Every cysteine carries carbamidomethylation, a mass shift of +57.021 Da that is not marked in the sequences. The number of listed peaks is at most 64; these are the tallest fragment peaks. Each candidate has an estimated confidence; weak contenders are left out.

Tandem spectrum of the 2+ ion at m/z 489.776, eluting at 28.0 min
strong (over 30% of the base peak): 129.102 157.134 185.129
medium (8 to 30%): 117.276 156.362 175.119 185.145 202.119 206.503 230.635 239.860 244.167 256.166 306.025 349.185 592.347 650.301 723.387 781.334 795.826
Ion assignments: y1-H2O = 129.102; a2 = 157.134; b2 = 185.129; y2 = 244.167; b3 = 256.166; int(GYK) = 349.185; y5 = 592.347; y6 = 723.387
Shortlist:
1) ALAMGYKPK (confidence 99%)
PTMs: none | Theoretical neutral mass: 977.5368 Da | Bonds covered: 4 of 8 | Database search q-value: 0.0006

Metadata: Sample: Homo sapiens. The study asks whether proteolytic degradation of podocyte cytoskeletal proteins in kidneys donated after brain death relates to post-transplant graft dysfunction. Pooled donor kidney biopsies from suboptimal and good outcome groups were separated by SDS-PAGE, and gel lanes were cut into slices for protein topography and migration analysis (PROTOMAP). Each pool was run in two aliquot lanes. Conditions of this sample: run type: fraction series; material: kidney cortex biopsy, pooled; fraction: gel slice 03. The protease here was trypsin. Which instrument? Q Exactive HF.